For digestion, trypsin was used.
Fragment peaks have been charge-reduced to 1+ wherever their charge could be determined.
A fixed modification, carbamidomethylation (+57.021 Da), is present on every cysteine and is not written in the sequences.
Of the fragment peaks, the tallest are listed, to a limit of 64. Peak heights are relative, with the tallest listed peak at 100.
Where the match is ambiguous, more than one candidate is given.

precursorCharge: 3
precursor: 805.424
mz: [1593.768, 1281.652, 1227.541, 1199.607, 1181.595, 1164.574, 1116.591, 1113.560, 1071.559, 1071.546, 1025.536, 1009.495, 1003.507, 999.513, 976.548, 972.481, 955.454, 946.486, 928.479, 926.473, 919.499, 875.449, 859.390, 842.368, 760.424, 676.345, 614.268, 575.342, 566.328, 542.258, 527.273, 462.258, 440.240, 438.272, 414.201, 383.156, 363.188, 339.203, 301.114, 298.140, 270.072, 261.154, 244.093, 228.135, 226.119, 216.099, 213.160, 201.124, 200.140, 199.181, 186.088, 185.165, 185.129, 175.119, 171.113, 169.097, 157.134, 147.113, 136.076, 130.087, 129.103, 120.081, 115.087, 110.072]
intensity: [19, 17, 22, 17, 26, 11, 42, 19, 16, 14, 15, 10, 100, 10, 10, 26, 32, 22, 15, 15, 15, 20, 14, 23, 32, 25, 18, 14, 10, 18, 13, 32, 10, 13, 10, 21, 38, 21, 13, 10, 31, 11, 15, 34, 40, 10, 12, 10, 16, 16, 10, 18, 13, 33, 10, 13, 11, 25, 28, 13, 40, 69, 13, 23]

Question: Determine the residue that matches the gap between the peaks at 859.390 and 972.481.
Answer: Delta = 113.091; match: leucine or isoleucine (L/I) (residue mass 113.084).

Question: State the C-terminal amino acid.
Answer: Lysine, symbol K.

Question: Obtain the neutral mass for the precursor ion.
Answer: 2413.250 Da, i.e. (m/z − 1.00728) × 3.

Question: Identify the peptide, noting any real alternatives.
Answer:
1. QDDFKPQIVQVIGADGQIVSEK (99%)

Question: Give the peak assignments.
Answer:
y1: 147.113
y3: 363.188
y4: 462.258
y5: 575.342
y7: 760.424
y8: 875.449
y9: 946.486
y10: 1003.507
y11: 1116.591
b2: 244.093
b7: 859.390
b8: 972.481
b9: 1071.546
b10: 1199.607
y1-H2O: 129.103
y1-NH3: 130.087
y9-H2O: 928.479
b7-NH3: 842.368
b8-NH3: 955.454
b9-H2O(2+): 527.273
b10-H2O: 1181.595
b11-NH3: 1281.652
a2: 216.099
int. IG: 171.113
int. IV-CO: 185.165
int. GQ: 186.088
int. VQ-CO: 200.140
int. IV: 213.160
int. PQ: 226.119
int. VQ: 228.135
int. DGQ: 301.114
int. PQI: 339.203
int. DGQI: 414.201
int. PQIV: 438.272
int. PQIVQ: 566.328
imm F: 120.081

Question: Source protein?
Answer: Zinc finger protein 665 isoform X1 (LOC118268871, A0A9R0F4R0, Spodoptera frugiperda), residues 531 to 552 (other genes whose proteins hold it: 1).

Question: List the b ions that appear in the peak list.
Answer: b2, b7, b8, b9 and b10.

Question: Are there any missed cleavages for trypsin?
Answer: Zero.

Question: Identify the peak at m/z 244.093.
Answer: m/z 244.093 is assigned as b2, that is, the first 2 residues (QD), charge 1+.